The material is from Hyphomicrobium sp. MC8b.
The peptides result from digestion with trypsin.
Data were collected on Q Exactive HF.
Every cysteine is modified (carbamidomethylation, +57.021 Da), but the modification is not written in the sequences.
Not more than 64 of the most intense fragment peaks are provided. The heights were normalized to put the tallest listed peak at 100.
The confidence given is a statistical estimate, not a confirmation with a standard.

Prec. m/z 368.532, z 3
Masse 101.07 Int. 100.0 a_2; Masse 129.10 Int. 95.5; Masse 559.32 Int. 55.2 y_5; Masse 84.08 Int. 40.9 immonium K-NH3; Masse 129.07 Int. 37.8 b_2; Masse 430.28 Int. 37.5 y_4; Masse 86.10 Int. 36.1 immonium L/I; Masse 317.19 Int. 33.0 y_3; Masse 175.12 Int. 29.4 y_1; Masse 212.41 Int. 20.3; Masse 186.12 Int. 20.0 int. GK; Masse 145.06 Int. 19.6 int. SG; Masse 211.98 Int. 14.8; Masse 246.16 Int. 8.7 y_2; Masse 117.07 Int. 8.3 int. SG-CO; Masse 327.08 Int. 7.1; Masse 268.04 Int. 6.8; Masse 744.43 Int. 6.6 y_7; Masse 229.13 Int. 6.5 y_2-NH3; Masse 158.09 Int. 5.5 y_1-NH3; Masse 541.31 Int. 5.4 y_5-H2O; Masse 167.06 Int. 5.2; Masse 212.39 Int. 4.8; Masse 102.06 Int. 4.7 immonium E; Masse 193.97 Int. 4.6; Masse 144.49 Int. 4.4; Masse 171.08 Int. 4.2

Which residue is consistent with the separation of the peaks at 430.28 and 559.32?
The spacing of 129.04 matches glutamate (E), whose residue mass is 129.04.

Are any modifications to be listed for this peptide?
Nope.

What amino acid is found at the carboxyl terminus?
That is arginine (R).

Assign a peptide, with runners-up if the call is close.
GASGSGKELAAR
Confidence in the match: 99%
Not ruled out: none in contention

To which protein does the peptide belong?
Fis family two component sigma-54 specific transcriptional regulator (HYPDE_30318, N0B417, Hyphomicrobium denitrificans), residues 170 to 181.

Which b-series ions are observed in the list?
b2.

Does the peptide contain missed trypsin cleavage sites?
The count is 1, after K7.